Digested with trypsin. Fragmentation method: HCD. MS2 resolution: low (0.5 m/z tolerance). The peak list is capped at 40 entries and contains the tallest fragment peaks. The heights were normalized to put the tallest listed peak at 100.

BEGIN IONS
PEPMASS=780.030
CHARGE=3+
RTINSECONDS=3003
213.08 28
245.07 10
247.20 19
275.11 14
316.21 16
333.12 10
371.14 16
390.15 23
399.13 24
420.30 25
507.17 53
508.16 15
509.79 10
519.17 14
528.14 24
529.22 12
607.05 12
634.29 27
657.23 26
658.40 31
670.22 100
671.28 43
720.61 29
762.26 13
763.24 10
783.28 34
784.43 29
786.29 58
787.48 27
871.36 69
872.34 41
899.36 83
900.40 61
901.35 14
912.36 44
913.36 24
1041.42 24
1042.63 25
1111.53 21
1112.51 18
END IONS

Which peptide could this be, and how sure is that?
GREWEAGIPDWEEIYSSTGR
Assignment confidence: 99%
Other candidates: -

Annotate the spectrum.
670.22 → y6
899.36 → b8
871.36 → a8
900.40 → b8 isotope
786.29 → b7
507.17 → y5
912.36 → y8
671.28 → y6 isotope
783.28 → y7
658.40 → b5
720.61 → y12^2+
787.48 → b7 isotope
420.30 → y4
1041.42 → y9
913.36 → y8 isotope
1111.53 → b10
1112.51 → b10 isotope
508.16 → y5 isotope
333.12 → y3

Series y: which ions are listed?
y3, y4, y5, y6, y7, y8, y9 and y12.

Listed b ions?
b5, b7, b8 and b10.

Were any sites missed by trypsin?
1, after R2.

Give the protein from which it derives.
Putative sugar kinase YoaC (yoaC, O34861), residues 107 to 126.